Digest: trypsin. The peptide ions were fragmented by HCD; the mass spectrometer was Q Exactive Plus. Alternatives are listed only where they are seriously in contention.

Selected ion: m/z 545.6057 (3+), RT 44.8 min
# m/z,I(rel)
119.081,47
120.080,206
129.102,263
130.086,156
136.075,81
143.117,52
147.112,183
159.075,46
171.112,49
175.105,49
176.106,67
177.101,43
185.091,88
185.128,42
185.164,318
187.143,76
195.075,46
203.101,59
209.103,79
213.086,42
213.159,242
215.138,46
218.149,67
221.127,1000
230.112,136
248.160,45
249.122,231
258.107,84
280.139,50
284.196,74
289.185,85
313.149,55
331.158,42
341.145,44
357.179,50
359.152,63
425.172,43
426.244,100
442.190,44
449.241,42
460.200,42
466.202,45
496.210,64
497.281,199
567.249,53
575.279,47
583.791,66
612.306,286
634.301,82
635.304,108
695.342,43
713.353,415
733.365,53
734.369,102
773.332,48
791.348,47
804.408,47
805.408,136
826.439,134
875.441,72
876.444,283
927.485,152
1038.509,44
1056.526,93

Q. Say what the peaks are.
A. y1 +K at 147.11, y2 +A at 218.15, y3 +A at 289.19, y4 +H at 426.24, y5 +A at 497.28, y6 +N[Deamidated] at 612.31, y7 +T at 713.35, y7++ at 357.18, y8 +L at 826.44, y9 +T at 927.49, y10 +E at 1056.53, b2 +TF at 249.12, y1-H2O at 129.10, y1-NH3 at 130.09, y7-H2O at 695.34, y10-H2O at 1038.51, y11-H2O++ at 583.79, b7-H2O at 791.35, a2 at 221.13, TT-CO internal at 175.11, TT-H2O internal at 185.09, TL-CO internal at 187.14, TT internal at 203.10, AH internal at 209.10, TL internal at 215.14, TQ internal at 230.11, QE internal at 258.11, AHA internal at 280.14, TTQ-H2O internal at 313.15, TTQ internal at 331.16, TQE-H2O internal at 341.15, TQE internal at 359.15, TTQE internal at 460.20, imm. F at 120.08

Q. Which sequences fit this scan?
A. TFTTQETLTN[Deamidated]AHAAK (99%)

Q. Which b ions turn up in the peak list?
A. b2.